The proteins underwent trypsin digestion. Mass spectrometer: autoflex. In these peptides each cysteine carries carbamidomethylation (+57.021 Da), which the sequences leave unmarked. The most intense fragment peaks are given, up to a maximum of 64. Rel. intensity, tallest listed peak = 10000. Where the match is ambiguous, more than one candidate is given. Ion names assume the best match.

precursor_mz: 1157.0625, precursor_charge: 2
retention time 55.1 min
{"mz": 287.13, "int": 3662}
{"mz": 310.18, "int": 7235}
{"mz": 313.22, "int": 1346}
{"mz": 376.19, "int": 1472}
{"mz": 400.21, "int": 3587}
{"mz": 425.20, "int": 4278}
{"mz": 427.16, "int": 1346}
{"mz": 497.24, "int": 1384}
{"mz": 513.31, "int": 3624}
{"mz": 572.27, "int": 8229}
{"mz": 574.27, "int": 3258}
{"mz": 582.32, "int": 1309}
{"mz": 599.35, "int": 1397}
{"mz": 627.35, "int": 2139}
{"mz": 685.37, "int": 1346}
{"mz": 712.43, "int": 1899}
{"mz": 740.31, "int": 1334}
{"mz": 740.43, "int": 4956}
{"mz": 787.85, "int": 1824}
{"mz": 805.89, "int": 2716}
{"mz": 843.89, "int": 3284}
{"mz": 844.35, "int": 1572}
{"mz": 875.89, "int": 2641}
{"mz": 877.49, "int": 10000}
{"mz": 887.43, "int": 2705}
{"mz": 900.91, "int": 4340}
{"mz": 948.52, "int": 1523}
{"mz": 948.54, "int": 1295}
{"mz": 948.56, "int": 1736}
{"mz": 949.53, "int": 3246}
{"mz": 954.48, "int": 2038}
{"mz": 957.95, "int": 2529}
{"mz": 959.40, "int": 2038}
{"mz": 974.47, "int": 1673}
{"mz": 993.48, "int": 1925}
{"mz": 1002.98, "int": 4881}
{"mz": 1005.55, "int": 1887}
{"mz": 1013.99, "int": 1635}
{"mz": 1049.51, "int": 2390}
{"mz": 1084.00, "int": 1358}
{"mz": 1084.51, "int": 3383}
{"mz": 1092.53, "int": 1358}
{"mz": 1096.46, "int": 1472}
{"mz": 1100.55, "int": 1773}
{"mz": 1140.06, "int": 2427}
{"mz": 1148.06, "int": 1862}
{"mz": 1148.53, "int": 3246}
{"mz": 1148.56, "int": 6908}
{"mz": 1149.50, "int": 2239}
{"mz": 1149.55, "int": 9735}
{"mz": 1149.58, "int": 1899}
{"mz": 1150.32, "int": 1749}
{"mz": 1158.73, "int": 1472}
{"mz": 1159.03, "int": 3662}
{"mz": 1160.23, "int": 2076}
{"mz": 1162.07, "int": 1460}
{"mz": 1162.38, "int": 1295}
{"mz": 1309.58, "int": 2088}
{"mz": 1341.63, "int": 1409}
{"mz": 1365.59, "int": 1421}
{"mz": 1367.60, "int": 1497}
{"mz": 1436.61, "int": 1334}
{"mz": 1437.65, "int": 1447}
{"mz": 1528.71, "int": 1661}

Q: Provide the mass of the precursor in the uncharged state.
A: That works out to 2312.110 Da: (m/z − 1.00728) × 2.

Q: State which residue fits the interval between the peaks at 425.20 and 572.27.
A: Taking the difference yields 147.07, in agreement with phenylalanine (F), residue mass 147.07.

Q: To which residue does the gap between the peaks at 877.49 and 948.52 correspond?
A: The observed gap, 71.03, agrees with the residue mass of alanine (A), 71.04.

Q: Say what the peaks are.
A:
310.18  y2
425.20  y3
572.27  y4
887.43  y7
974.47  y8
1365.59  y12
1436.61  y13
843.89  y15²⁺
900.91  y16²⁺
1013.99  y18²⁺
1049.51  y19²⁺
287.13  b3
400.21  b4
513.31  b5
627.35  b6
740.43  b7
877.49  b8
948.52  b9
1005.55  b10
1084.00  b20²⁺
805.89  b16-H2O²⁺
993.48  b19-H2O²⁺
599.35  a6
712.43  a7
1148.06  p-H2O²⁺
1148.56  p-NH3²⁺
376.19  int(IFD)
1084.51  b20²⁺+i

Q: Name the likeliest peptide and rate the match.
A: NTAIINIHAGSCSSTTIFDYK [secure]

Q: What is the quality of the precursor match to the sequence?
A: Calculated m/z 1157.0626 implies an error of -0.1 ppm.